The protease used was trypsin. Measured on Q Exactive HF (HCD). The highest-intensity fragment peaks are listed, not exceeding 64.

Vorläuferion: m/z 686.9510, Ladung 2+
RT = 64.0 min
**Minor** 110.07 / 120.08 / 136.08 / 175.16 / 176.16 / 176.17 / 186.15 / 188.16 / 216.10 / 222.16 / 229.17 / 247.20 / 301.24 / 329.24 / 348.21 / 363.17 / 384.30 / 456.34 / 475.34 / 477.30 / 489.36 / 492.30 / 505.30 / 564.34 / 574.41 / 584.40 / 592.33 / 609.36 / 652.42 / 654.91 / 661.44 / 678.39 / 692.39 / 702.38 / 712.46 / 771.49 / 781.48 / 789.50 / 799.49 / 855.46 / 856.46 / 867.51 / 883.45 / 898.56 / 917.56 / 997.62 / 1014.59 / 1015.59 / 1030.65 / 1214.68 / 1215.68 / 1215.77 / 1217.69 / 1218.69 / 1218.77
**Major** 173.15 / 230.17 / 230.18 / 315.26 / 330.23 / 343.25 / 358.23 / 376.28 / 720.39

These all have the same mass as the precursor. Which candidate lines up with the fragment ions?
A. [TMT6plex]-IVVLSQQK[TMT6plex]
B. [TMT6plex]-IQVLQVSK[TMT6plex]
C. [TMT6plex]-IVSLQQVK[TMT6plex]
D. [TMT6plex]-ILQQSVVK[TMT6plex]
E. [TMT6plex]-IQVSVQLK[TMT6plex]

Which one? D, [TMT6plex]-ILQQSVVK[TMT6plex].

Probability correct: 99%
What each peak is:
230.17 whole tag
376.28 y1
343.25 b1
315.26 a1
475.34 y2
456.34 b2
661.44 y4
799.49 b5
584.40 b3
1030.65 y7
712.46 b4
898.56 b6
789.50 y5
574.41 y3
781.48 b5-H2O
997.62 b7
917.56 y6
771.49 y5-H2O